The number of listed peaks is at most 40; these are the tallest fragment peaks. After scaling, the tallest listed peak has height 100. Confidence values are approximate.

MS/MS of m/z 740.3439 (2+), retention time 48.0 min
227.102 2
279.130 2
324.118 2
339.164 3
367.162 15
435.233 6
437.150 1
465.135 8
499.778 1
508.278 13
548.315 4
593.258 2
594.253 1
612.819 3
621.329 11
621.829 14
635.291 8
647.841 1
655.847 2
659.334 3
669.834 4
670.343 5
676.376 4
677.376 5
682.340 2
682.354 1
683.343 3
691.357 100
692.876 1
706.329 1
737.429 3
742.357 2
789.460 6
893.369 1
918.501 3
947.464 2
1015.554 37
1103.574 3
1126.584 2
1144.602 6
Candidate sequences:
  AS[Phospho]PEPELQLRPY | 0.99
Modifications: phosphorylation on S2 | Monoisotopic mass: 1478.6807 Da | Precursor mass error: -5.0 ppm | Intensity explained: 84% | Bond coverage: 9 of 11 | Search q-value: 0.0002 | Protein: Interferon-induced helicase C domain-containing protein 1 (IFIH1, Q9BYX4) | Protein positions: 300-311 | Protein's organism: Homo sapiens | Peptide ends: one end was not made by the enzyme | Stretches of unproven order: A1-S2, P11-Y12
Peak annotations:
279.130	y2
435.233	y3
548.315	y4
676.376	y5
789.460	y6
918.501	y7
1015.554	y8
508.278	y8++
1144.602	y9
621.329	y10++
465.135	b4
1126.584	y9-H2O
612.819	y10-NH3++
367.162	b4-H3PO4
593.258	b6-H3PO4
706.329	b7-H3PO4
1103.574	b10-H3PO4
691.357	precursor-H3PO4++
227.102	int. PE
737.429	int. PELQLR
621.829	y10++ isotope

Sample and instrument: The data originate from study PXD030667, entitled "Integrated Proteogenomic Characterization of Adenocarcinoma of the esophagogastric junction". Sample from Homo sapiens. Proteins were proteolysed with trypsin. Spectrometer: autoflex.